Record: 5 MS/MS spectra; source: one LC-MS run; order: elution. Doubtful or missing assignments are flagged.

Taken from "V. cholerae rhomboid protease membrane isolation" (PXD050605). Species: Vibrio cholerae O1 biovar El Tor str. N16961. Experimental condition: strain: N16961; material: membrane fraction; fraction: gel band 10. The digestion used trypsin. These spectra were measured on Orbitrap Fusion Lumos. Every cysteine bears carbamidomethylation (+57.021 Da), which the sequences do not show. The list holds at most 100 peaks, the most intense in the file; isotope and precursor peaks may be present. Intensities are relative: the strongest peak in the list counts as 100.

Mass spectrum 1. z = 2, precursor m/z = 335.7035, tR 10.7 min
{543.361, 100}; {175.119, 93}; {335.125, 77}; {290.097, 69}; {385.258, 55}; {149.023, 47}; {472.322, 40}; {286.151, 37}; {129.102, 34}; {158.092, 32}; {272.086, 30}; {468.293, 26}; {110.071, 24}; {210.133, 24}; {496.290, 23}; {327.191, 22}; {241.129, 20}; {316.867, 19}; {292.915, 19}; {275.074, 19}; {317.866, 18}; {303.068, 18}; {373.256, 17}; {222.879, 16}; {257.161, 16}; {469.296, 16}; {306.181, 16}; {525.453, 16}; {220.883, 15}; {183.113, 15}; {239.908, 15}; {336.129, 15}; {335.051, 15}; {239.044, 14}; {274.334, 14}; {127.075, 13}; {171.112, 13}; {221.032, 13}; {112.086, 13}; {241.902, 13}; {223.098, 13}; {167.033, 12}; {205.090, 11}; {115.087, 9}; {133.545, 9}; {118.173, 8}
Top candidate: no reliable match

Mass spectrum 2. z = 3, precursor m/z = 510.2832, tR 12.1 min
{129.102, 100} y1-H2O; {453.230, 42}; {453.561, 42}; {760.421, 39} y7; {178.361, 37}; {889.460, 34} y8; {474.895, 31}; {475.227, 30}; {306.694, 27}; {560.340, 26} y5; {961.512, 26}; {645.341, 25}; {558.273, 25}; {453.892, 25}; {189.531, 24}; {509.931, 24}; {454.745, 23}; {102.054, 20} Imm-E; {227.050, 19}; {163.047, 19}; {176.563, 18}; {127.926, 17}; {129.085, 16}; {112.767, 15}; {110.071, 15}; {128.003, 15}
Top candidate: IKGQNVEEADAVKK
How sure: weak

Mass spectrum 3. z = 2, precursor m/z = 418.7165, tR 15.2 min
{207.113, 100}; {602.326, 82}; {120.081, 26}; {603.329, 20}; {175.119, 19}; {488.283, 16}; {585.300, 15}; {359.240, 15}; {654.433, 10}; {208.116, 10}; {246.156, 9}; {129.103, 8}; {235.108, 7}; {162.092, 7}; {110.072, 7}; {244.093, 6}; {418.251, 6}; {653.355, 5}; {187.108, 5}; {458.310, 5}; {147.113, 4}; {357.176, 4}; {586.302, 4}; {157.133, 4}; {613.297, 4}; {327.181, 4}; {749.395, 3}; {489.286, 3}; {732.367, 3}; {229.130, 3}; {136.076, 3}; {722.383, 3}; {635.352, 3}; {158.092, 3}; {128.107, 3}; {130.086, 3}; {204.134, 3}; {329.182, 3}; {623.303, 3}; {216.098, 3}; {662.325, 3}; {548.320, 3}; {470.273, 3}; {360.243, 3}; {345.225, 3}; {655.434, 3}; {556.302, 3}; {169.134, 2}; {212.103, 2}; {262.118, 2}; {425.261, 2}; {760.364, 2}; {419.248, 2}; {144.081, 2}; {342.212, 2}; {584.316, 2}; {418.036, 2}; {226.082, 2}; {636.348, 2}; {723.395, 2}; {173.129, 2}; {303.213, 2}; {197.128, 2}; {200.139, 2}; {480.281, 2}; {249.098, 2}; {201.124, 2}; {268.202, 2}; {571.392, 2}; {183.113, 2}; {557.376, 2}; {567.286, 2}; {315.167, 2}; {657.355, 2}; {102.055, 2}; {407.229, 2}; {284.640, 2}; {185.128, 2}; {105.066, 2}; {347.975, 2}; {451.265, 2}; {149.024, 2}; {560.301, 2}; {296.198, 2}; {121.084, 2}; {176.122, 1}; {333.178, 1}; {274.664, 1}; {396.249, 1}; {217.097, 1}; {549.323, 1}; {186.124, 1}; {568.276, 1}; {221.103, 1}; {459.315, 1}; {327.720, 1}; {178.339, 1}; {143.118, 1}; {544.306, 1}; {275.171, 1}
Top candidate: unidentified

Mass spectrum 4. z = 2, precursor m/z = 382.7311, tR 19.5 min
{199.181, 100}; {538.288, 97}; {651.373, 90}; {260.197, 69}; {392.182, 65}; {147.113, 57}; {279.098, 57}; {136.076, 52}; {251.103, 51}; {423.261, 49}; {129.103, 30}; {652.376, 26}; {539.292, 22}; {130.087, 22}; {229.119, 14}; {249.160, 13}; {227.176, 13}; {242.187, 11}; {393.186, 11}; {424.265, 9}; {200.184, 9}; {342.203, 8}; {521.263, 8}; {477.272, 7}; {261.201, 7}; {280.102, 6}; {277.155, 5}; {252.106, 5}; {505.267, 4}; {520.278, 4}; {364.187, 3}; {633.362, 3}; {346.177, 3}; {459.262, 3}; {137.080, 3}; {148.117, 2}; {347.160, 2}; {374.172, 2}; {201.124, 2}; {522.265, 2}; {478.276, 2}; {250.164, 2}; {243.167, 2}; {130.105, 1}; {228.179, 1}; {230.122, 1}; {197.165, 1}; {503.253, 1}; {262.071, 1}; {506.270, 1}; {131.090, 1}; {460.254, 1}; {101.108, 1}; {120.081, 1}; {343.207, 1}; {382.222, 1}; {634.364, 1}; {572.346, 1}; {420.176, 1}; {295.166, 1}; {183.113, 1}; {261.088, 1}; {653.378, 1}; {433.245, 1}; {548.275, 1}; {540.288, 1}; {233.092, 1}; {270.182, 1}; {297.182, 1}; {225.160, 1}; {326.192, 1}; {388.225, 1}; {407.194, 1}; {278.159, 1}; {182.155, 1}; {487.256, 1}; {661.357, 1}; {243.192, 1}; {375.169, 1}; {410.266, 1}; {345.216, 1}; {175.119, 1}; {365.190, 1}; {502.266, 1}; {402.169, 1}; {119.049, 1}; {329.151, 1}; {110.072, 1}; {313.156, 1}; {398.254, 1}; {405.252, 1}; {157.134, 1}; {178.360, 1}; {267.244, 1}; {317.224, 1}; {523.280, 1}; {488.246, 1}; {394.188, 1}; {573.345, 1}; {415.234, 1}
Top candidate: no reliable match

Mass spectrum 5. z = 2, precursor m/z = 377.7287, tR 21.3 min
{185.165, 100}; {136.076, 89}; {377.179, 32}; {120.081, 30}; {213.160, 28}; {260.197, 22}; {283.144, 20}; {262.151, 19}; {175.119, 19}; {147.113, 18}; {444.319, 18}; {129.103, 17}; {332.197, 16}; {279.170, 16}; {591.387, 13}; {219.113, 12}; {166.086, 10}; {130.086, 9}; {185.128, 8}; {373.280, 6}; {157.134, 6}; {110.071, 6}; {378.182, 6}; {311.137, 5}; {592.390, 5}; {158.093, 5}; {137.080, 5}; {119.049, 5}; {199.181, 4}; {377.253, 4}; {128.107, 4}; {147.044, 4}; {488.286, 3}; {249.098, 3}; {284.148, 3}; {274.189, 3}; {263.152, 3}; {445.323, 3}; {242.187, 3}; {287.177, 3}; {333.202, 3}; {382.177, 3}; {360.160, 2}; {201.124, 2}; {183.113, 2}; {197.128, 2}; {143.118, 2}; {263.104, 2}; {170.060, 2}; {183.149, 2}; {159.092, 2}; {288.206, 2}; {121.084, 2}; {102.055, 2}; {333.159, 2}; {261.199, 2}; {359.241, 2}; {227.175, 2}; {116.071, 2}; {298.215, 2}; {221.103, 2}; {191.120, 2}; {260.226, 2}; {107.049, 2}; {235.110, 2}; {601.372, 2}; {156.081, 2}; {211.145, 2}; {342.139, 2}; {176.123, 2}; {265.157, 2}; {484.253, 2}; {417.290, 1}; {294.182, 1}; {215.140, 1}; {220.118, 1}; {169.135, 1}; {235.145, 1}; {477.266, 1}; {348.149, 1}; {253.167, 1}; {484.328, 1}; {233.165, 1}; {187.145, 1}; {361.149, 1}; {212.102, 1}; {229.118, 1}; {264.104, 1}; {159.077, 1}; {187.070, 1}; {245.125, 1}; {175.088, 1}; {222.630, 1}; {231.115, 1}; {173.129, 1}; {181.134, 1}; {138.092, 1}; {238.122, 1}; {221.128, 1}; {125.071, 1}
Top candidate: no peptide assigned